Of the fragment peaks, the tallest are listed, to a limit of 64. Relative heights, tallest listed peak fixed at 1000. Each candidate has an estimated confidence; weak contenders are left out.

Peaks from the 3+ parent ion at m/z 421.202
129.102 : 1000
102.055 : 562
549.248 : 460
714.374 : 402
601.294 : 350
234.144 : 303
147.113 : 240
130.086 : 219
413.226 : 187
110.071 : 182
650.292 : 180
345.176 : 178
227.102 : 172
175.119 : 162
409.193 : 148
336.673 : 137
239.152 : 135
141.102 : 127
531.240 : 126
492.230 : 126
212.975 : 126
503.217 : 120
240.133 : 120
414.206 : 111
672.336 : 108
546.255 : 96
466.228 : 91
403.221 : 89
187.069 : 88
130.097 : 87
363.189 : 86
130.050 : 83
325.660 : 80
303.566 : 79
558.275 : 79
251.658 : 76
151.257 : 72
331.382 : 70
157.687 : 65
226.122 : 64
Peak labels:
- y1-H2O, 129.102
- E immonium, 102.055
- y5, 549.248
- y2, 234.144
- y1, 147.113
- y1-NH3, 130.086
- y6, 650.292
- y3-H2O, 345.176
- b2-H2O, 239.152
- y5-H2O, 531.240
- y4, 492.230
- y9++, 503.217
- b2-NH3, 240.133
- b4-NH3, 466.228
- y3, 363.189
- y10-H2O++, 558.275
Candidate sequences: {"QKPEETGEESK": "99%"}
Intensity explained: 56%
Bond coverage: 7 of 10
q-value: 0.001
Protein match: Golgin B1 (GOLGB1, A0AAA9SMB5)
Protein positions: 1476-1486
Taxon: Bos taurus
Observed mass: 1260.584 Da

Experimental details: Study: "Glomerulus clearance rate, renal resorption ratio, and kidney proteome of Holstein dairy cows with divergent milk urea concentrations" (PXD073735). Sampled organism(s): Bos taurus. Digestion protease: trypsin. The instrument was Q Exactive HF.